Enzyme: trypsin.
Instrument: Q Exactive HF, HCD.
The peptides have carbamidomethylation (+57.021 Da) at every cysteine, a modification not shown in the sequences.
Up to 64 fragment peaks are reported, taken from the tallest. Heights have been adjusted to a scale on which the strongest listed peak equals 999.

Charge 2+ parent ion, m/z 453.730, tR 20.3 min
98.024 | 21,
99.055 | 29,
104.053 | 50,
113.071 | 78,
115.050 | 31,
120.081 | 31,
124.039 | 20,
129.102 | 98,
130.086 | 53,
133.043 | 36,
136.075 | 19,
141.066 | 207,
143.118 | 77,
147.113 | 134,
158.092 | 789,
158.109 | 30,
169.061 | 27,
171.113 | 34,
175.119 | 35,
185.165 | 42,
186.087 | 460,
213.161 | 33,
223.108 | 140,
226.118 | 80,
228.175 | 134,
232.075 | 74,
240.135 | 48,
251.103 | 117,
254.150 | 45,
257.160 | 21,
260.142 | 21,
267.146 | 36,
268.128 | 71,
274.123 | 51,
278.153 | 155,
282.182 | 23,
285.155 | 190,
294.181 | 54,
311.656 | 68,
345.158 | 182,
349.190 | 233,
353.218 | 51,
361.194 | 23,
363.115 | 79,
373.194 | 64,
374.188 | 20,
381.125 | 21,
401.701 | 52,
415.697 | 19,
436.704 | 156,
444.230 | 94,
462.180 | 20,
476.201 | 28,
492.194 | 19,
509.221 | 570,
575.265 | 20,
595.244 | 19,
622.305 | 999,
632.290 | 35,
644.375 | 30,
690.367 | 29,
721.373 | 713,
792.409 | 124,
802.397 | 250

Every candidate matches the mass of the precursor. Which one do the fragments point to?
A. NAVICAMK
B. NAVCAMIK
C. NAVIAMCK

Result: A, NAVICAMK.

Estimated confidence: confident
Matched peaks: 104.053: immonium M | 129.102: y1-H2O+ | 130.086: y1-NH3+ | 133.043: immonium C(cam) | 143.118: int(AV-CO) | 147.113: y1+ | 158.092: a2+ | 169.061: b2-NH3+ | 171.113: int(AV) | 185.165: int(VI-CO) | 186.087: b2+ | 213.161: int(VI) | 232.075: int(CA) | 257.160: a3+ | 260.142: y2-H2O+ | 267.146: b3-H2O+ | 268.128: b3-NH3+ | 274.123: int(IC) | 278.153: y2+ | 285.155: b3+ | 311.656: y5++ | 345.158: int(ICA) | 349.190: y3+ | 361.194: y6++ | 363.115: int(CAM) | 444.230: int(AVIC) | 476.201: int(ICAM) | 492.194: y4-NH3+ | 509.221: y4+ | 622.305: y5+ | 721.373: y6+ | 792.409: y7+